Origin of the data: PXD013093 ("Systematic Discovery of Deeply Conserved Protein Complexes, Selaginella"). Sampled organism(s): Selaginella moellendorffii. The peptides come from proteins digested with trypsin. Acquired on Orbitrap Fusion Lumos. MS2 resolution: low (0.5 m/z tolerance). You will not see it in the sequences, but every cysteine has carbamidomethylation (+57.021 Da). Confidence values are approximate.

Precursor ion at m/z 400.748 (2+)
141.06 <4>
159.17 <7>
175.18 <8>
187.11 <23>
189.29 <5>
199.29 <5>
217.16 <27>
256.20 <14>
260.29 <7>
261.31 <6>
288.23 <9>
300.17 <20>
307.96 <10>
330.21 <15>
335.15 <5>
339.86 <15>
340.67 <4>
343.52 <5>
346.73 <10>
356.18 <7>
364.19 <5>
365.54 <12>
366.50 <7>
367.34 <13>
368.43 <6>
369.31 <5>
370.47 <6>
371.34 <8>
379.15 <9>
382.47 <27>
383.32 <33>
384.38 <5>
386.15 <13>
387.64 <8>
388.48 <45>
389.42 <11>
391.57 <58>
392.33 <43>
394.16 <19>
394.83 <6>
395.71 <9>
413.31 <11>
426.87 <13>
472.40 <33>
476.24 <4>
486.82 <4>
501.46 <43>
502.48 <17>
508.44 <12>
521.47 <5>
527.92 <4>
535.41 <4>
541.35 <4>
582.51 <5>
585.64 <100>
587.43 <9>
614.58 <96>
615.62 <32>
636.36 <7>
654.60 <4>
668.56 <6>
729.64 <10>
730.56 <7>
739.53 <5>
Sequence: ADLLQLK
Confidence in the match: almost certain
Modified residues: none | Formula: C36H65N9O11 | Calculated monoisotopic mass: 799.4804 Da | Cleavages seen: 6 of 6 | Residues whose order the peaks leave open: none
Ions assigned: 159.17: a2, 187.11: b2, 260.29: y2, 300.17: b3, 307.96: y5 2+, 365.54: y6 2+, 371.34: y3-NH3, 388.48: y3, 389.42: y3 M+1, 391.57: p-H2O 2+, 413.31: b4, 501.46: y4, 502.48: y4 M+1, 541.35: b5, 614.58: y5, 615.62: y5 M+1, 636.36: b6-H2O, 654.60: b6, 729.64: y6